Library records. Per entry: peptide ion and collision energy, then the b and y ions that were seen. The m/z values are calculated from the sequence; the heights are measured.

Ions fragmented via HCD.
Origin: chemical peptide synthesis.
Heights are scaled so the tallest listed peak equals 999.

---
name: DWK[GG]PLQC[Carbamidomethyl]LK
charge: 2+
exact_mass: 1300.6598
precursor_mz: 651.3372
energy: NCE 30
moz: [147.113, 260.197, 302.114, 420.228, 500.784, 544.251, 548.286, 593.824, 661.370, 758.423, 1000.561]
y: [30, 10, 60, 70, 220, 380, 40, 40, 30, 999, 110]
assignment: ["y1", "y2", "b2", "y3", "y7++", "b3", "y4", "y8++", "y5", "y6", "y7"]

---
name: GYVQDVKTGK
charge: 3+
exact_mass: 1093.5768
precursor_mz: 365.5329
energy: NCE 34
moz: [147.113, 204.134, 217.142, 221.092, 266.676, 305.182, 324.190, 388.219, 433.277, 437.753, 532.345, 647.372, 775.431]
y: [579, 280, 20, 240, 200, 999, 30, 100, 649, 100, 380, 899, 270]
assignment: ["y1", "y2", "y4++", "b2", "y5++", "y3", "y6++", "y7++", "y4", "y8++", "y5", "y6", "y7"]

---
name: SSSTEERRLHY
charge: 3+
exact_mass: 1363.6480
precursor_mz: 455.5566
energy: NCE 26
moz: [175.071, 182.081, 372.717, 437.238, 501.759, 552.283, 592.294, 595.799, 639.315]
y: [150, 40, 40, 50, 20, 120, 80, 999, 410]
assignment: ["b2", "y1", "y5++", "y6++", "y7++", "y8++", "b10++", "y9++", "y10++"]

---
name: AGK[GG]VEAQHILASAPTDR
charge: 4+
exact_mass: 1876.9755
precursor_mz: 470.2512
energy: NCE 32
moz: [129.066, 175.119, 244.627, 280.145, 290.146, 300.161, 371.204, 391.194, 468.238, 470.244, 488.246, 524.780, 559.283, 581.322, 599.315, 616.841, 646.315, 660.357, 670.352, 717.353, 798.410, 830.437, 935.469, 1048.553]
y: [20, 210, 729, 20, 70, 10, 200, 500, 250, 150, 999, 160, 50, 100, 30, 80, 40, 40, 30, 20, 60, 10, 50, 20]
assignment: ["b2", "y1", "y4++", "y5++", "y2", "b5++", "b3", "y3", "b8++", "y13+++", "y4", "b9++", "y5", "b10++", "b5", "b11++", "y6", "b12++", "b6", "y7", "b7", "y8", "b8", "b9"]